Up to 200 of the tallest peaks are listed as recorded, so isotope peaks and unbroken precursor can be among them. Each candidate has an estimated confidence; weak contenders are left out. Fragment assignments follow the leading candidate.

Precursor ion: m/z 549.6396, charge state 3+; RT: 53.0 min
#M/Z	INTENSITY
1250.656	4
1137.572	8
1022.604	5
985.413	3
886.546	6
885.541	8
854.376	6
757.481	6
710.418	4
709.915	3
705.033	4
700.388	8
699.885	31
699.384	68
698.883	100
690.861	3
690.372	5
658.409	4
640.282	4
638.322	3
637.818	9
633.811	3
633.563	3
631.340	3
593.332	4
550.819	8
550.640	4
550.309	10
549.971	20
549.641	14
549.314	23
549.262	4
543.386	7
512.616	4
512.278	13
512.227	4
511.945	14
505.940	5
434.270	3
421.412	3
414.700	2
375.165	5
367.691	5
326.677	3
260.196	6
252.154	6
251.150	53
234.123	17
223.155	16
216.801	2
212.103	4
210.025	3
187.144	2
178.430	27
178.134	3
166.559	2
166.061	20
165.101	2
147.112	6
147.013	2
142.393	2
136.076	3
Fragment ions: [(147.112, "y(1) +K"), (260.196, "y(2) +I"), (187.144, "y(3)(2+) +L"), (543.386, "y(5) +IG"), (658.409, "y(6) +D"), (757.481, "y(7) +V"), (885.541, "y(8) +Q"), (1022.604, "y(9) +H"), (593.332, "y(10)(2+) +Y"), (698.883, "y(12)(2+) +PN"), (511.945, "y(13)(3+) +H"), (251.150, "b(2) +LH"), (637.818, "b(11)(2+)"), (434.270, "y(8)-H2O(2+)"), (690.372, "y(12)-NH3(2+)"), (223.155, "a(2)"), (549.641, "prec(3+)"), (212.103, "internal-PN"), (375.165, "internal-PNY"), (512.227, "internal-HPNY"), (640.282, "internal-PNYHQ"), (136.076, "imm(Y)"), (252.154, "b(2)+i"), (512.278, "y(13)(3+)+i"), (512.616, "y(13)(3+)+2i"), (549.971, "prec(3+)+i"), (550.309, "prec(3+)+2i"), (550.640, "prec(3+)+3i"), (638.322, "b(11)(2+)+i"), (699.384, "y(12)(2+)+i"), (699.885, "y(12)(2+)+2i"), (700.388, "y(12)(2+)+3i"), (886.546, "y(8)+i")]
Matches: {"LHPNYHQVDIGLIK": "99%"}
Formula: C76H119N21O20
Monoisotopic mass: 1645.8940 Da
Mass error: +1.8 ppm
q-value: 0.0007
Taxon: Homo sapiens
Specificity: one end was not made by the enzyme
Residues the ladder does not order: P3-N4, I10-G11

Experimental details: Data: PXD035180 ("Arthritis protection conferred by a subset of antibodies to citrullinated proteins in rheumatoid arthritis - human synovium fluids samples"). The specimen is from Homo sapiens. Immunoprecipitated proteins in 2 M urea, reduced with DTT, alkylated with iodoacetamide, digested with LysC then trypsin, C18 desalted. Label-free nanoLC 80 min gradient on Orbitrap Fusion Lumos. Recorded for this sample: material: synovial fluid, immunoprecipitated; clinical group: rheumatoid arthritis. enzyme=trypsin. MS/MS on Orbitrap Fusion Lumos, fragmentation by HCD.